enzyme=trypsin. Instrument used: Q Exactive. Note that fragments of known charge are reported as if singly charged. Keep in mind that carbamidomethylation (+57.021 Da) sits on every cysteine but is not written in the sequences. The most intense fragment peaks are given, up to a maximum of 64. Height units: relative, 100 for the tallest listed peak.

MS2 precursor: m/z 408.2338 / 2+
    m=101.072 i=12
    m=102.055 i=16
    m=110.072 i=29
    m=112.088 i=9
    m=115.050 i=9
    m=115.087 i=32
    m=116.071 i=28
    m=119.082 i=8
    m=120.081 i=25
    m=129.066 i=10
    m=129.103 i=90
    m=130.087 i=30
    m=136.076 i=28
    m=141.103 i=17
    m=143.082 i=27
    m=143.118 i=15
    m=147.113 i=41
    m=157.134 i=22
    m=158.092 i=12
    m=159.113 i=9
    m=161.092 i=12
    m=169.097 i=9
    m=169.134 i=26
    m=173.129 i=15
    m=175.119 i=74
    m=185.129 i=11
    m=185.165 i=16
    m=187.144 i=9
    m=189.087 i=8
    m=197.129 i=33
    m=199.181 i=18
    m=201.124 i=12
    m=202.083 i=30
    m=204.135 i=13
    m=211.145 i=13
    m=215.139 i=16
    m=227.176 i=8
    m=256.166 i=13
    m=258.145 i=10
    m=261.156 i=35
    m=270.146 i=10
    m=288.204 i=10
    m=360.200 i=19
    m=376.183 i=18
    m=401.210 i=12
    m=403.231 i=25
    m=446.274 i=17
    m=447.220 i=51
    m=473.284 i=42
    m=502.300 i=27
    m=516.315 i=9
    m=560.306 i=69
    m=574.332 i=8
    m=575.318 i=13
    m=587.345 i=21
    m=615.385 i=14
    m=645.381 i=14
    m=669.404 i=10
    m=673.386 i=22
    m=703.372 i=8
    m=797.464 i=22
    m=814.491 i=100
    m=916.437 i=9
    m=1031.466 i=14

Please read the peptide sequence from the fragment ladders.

Converting the precursor at m/z 408.2338 (2+) to neutral mass gives 814.453 Da.

y series (read from the C-terminus; start 19.018, water plus a proton):
y1 147.113: +128.095 = K
y2 204.135: +57.022 = G
y3 261.156: +57.021 = G
y4 376.183: +115.027 = D
y5 447.220: +71.037 = A
y6 560.306: +113.086 = L/I
y7 673.386: +113.080 = L/I
From the final y ion to the whole peptide (MH+): 142.07 = maybe A + A

Start at 1.007 (a proton) and follow the b series from the N-terminus:
b2 143.082: +142.075 = maybe A + A
b3 256.166: +113.084 = L/I

So far the sequence reads [gap 142.075]LLADGGK, with masses in place of the unread parts. Mass does not tell L from I, so L stands for either.

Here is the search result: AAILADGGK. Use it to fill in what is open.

- AA: calculated 142.074, observed 142.075
The whole peptide comes to 814.455 Da, against 814.453 measured.

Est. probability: 99%
Peak assignments: {"129.103": "y1-H2O", "560.306": "y6", "447.220": "y5", "147.113": "y1", "261.156": "y3", "115.087": "a2", "130.087": "y1-NH3", "143.082": "b2", "673.386": "y7", "376.183": "y4", "204.135": "y2", "256.166": "b3"}